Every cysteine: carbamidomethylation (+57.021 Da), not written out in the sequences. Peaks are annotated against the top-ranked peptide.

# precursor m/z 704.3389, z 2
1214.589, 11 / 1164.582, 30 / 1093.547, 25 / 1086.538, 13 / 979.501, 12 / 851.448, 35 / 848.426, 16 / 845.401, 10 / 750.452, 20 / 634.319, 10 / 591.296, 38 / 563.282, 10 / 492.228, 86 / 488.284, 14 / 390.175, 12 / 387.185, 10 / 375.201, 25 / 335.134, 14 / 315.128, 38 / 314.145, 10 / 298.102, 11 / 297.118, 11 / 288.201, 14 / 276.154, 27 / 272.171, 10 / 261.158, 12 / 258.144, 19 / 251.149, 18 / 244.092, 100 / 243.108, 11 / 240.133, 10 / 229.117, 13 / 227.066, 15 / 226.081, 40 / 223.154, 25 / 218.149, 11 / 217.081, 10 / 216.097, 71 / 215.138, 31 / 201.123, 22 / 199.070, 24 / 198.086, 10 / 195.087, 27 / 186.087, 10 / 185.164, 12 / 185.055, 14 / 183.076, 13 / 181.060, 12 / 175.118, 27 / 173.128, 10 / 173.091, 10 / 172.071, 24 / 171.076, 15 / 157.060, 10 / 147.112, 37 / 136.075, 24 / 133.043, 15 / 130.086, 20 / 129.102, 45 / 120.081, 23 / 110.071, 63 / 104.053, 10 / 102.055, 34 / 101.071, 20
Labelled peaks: imm Q at 101.071 | imm E at 102.055 | imm F at 120.081 | y1-H2O at 129.102 | y1-NH3 at 130.086 | y1 at 147.112 | int AN at 186.087 | int SE-H2O at 199.070 | a2 at 216.097 | int SE at 217.081 | b2-H2O at 226.081 | b2-NH3 at 227.066 | int NQ at 243.108 | b2 at 244.092 | y2-H2O at 258.144 | int FL at 261.158 | y2 at 276.154 | b3-H2O at 297.118 | b3-NH3 at 298.102 | int ANQ at 314.145 | b3 at 315.128 | y3-H2O at 387.185 | int NQF at 390.175 | int QFLV at 488.284 | y4 at 492.228 | y5 at 591.296 | y7 at 851.448 | y8 at 979.501 | y9 at 1093.547 | y10 at 1164.582
Likeliest peptide: NEANQFLVSEEK (confident, 99%)
Molecular formula: C60H94N16O23
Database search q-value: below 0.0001

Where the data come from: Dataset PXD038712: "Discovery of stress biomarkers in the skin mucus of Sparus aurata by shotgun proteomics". The sample was taken from Sparus aurata. The sample: material: skin mucus; treatment: hypoxia. Enzyme used for proteolysis: trypsin. Spectrometer: Q Exactive.